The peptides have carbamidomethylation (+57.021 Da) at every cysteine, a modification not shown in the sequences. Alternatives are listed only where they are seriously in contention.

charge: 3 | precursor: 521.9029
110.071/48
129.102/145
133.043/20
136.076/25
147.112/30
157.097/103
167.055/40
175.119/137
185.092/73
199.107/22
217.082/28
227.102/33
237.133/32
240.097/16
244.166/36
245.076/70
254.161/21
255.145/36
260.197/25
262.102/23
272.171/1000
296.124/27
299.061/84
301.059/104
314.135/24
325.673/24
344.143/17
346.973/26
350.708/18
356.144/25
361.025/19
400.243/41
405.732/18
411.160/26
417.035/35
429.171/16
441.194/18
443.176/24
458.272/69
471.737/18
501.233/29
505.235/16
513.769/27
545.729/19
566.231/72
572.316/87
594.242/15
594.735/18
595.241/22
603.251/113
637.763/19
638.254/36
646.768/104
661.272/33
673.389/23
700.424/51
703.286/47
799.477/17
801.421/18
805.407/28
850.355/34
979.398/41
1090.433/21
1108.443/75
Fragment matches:
- 175.12: y1
- 272.17: y2
- 185.09: b2
- 314.14: b3
- 443.18: b4
- 646.77: b11^2
- 254.16: y2-18
- 255.15: y2-17
- 296.12: b3-18
- 637.76: b11-18^2
- 638.25: b11-17^2
- 157.10: a2
- 199.11: PE-28 internal
- 227.10: PE internal
- 356.14: PEE internal
- 429.17: QQGD internal
- 110.07: imm. H
Sequence: SPEEFHHQQGDPR
Confidence in the match: very likely, 90%
PTMs: none | Bonds covered: 5 of 12 | Protein: Lamin Dm0 (100122279, A0A7M7GAW3) | Species: Nasonia vitripennis
Looks chimeric with: DEVKNPSVR, 2+, precursor 522.28. Ions: b2 245.08, b3 344.14, y4 458.27, y5 572.32, y7 799.48

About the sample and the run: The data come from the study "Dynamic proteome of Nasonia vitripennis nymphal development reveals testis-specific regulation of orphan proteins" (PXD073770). Source species: Nasonia vitripennis. The proteins underwent trypsin digestion. What were the spectra measured on? Q Exactive HF.